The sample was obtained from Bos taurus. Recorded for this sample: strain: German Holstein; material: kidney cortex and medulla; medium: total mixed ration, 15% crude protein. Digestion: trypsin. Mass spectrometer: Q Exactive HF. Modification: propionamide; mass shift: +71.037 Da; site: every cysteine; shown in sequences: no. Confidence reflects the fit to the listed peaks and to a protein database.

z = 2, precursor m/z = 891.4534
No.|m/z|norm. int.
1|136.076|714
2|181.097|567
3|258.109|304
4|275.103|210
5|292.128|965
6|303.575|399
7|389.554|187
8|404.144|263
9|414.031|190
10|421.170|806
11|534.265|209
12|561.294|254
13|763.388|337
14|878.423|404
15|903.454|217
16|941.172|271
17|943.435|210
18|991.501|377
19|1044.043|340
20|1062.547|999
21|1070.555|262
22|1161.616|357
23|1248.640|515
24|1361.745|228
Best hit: YQELSVALDSSNLTNK - confident
PTMs: none; Chemical formula: C76H124N20O29; Monoisotopic mass: 1780.8843 Da; Precursor mass error: +4.5 ppm; Intensity explained: 70%; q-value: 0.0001; Source protein: Golgin A2 (GOLGA2, A0A3Q1LTM9); Location: 193-208; Organism: Bos taurus; Order not fixed by the main ion series: Y1-Q2, S10-K16
Labelled peaks:
136.076,Imm-Y
258.109,QE internal
275.103,b2-NH3+
292.128,b2+
404.144,b3-NH3+
421.170,b3+
534.265,b4+
763.388,y7+
878.423,y8+
991.501,y9+
1062.547,y10+
1161.616,y11+
1248.640,y12+
1361.745,y13+